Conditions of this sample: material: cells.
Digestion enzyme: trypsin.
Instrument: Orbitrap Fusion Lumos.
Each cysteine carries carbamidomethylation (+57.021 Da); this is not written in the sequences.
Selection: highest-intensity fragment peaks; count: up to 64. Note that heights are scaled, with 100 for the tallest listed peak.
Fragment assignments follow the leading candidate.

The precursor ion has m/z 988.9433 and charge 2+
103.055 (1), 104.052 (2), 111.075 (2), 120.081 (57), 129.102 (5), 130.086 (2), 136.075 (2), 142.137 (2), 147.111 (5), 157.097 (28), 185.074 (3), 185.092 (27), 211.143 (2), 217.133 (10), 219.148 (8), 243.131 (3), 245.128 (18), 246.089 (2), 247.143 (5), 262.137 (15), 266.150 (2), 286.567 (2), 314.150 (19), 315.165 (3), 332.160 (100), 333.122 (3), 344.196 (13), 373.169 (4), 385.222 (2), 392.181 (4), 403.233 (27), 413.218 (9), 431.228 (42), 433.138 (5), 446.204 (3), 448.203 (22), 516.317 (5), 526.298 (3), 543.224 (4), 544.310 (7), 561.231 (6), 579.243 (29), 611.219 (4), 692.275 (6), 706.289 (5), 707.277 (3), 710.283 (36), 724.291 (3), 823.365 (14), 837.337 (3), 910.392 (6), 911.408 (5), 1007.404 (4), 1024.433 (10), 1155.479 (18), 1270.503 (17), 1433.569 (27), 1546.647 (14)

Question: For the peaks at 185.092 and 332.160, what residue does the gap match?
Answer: The peaks are 147.068 apart, matching phenylalanine (F) with residue mass 147.068.

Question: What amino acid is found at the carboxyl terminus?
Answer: K = lysine.

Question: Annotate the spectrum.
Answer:
y1 +K	147.11
y2 +D	262.14
y4 +GE	448.20
y5 +M	579.24
y6 +M	710.28
y7 +L	823.37
y8 +S	910.39
y9 +N	1024.43
y10 +M	1155.48
y11 +D	1270.50
y12 +Y	1433.57
y13 +I	1546.65
b2 +SP	185.09
b3 +F	332.16
b4 +V	431.23
b5 +I	544.31
y1-18	129.10
y1-17	130.09
y3-18	373.17
y5-18	561.23
y6-18	692.28
y9-17	1007.40
b3-18	314.15
b4-18	413.22
b5-18	526.30
a2	157.10
a4	403.23
a5	516.32
PF-28 internal	217.13
FV-28 internal	219.15
PF internal	245.13
MN internal	246.09
FV internal	247.14
NSL internal	315.17
MNS internal	333.12
PFV internal	344.20
IYD internal	392.18
MGED internal	433.14
MNSL internal	446.20
M immonium	104.05
F immonium	120.08
Y immonium	136.08

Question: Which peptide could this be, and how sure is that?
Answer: SPFVIYDMNSLMMGEDK, very high, 99%

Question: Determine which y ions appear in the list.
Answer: y1, y2, y4, y5, y6, y7, y8, y9, y10, y11, y12 and y13.

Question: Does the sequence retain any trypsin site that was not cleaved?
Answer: None.

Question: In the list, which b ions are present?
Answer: b2, b3, b4 and b5.